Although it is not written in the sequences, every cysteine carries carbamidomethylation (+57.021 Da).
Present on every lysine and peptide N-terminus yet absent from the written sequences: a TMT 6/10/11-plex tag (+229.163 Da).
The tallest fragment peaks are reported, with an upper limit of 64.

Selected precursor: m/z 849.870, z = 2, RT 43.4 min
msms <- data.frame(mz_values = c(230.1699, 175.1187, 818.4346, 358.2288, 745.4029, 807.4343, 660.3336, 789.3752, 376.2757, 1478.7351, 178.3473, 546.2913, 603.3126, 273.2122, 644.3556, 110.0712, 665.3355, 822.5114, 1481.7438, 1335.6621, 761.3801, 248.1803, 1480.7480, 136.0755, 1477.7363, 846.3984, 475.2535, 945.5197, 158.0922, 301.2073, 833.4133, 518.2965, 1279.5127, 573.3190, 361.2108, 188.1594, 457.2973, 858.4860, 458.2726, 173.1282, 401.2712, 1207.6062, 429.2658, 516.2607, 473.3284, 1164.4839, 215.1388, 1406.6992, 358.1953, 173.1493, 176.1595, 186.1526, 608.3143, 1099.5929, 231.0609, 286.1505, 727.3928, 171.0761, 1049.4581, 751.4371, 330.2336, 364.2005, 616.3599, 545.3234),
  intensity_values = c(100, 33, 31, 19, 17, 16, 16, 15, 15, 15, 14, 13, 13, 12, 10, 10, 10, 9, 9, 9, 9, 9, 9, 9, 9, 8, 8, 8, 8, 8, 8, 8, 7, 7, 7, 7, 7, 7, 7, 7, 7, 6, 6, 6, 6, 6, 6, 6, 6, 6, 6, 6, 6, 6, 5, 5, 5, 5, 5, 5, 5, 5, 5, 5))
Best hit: MGGAGGEGSDDDTSLT (fairly confident, 90%)
PTMs: only the fixed ones; Elemental formula: C63[13C]4H108N17[15N]O31S; Theoretical neutral mass: 1697.7253 Da; Protein match: START domain-containing protein 10 (STARD10, Q9Y365); Position in protein: 276-291; Neutral mass: 1697.725 Da
Peaks accounted for: 361.21 [b1], 475.25 [b3], 546.29 [b4], 603.31 [b5], 660.33 [b6], 789.38 [b7], 846.40 [b8], 215.14 [y2-18], 518.30 [a4], 761.38 [a7], 230.17 [intact tag]

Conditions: The study covers Homo sapiens and Mus musculus. The sample: material: patient-derived xenograft tumor; clinical group: ER-positive breast cancer; fraction: 04. Enzyme: trypsin. Acquisition: HCD on LTQ Orbitrap.